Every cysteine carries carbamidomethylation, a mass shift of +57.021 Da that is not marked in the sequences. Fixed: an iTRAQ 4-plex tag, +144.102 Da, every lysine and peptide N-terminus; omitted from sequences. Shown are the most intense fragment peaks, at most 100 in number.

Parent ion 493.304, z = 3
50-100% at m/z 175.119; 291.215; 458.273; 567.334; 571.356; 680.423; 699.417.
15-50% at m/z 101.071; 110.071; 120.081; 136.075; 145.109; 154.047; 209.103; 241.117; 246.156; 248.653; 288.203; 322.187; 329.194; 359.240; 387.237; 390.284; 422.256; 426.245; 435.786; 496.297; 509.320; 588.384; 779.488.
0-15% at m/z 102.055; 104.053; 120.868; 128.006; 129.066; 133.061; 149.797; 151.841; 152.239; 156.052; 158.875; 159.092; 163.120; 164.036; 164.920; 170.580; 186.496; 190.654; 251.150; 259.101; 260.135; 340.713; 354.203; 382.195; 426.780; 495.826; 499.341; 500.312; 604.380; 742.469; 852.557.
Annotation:
175.119: y_1
246.156: y_2
359.240: y_3
496.297: y_4
248.653: y_4 2+
567.334: y_5
680.423: y_6
340.713: y_6 2+
779.488: y_7
387.237: b_2
458.273: b_3
571.356: b_4
699.417: b_5
209.103: internal-AH
251.150: internal-HL
322.187: internal-LAH
101.071: imm. Q
102.055: imm. E
110.071: imm. H
145.109: tag ion
Peptide matches:
1. LEALQVLAHLAR [confident]
Molecular formula: C64[13C]3H116N19[15N]O17
Matched intensity: 53%
Cleavages seen: 10 of 11
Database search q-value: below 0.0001
From protein: HEAT repeat-containing protein 6 (Heatr6, Q6P1G0)
Neutral mass: 1476.890 Da
Order not fixed by the main ion series: L1-E2

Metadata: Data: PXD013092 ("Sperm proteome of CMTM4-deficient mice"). Organism of origin: Mus musculus. Experimental condition: material: sperm; itraq mix: Cmtm4 knockout and wild type. Enzymatic digestion was performed using trypsin. Acquisition instrument: Q Exactive.